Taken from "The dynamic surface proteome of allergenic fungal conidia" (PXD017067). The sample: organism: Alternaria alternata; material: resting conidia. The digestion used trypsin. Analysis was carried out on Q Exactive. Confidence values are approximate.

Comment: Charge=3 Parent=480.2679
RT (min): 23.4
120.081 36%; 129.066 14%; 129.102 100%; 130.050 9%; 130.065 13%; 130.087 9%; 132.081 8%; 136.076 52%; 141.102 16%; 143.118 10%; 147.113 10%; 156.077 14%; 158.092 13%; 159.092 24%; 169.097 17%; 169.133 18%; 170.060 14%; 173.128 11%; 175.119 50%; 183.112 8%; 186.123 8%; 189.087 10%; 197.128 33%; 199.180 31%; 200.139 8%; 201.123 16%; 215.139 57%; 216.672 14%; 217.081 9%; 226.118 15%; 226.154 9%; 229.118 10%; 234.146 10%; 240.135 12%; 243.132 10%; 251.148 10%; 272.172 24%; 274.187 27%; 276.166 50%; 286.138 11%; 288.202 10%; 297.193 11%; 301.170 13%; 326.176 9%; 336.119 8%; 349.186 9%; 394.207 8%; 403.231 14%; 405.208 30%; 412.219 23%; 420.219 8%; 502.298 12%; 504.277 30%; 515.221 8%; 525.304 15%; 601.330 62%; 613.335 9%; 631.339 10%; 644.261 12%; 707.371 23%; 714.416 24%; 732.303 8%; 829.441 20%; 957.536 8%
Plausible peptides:
  EIAPAKDLPVETR, 50%
  ELAPAKDLPVETR, 50%
Leucine and isoleucine cannot be told apart here.
Annotated peaks (first sequence):
601.330	y5
215.139	a2
175.119	y1
276.166	y2
504.277	y4
405.208	y3
714.416	y6
412.219	int PAKD
707.371	b7-H2O
829.441	y7
525.304	int PAKDL
301.170	y5²⁺
158.092	y1-NH3
240.135	int APA
297.193	int PAK
243.132	b2
957.536	y8